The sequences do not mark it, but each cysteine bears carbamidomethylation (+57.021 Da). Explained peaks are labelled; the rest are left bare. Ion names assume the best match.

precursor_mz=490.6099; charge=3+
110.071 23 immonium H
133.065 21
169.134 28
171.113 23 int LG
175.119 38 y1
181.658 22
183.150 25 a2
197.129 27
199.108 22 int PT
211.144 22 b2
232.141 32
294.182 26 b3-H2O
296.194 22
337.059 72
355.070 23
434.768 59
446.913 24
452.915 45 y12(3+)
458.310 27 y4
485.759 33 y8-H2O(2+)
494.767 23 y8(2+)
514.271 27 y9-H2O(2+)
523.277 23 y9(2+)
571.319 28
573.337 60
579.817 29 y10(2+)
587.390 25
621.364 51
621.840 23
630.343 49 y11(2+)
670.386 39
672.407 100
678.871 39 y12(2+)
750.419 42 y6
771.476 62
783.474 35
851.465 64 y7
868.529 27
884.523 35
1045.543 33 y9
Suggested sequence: LPTLGHTEYAVIR
Conf.: secure
Mods: none; Calculated monoisotopic mass: 1468.8038 Da; Precursor mass error: +2.8 ppm; Explained intensity: 43%; Backbone bonds with an ion: 9 of 12; Observed mass: 1468.808 Da; Residues the ladder does not order: E8-Y9, A10-I12

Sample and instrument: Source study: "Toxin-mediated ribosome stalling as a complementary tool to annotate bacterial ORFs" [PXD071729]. Sample species: Mycobacterium tuberculosis H37Rv. The protease here was trypsin. The peptides were measured on Orbitrap Eclipse.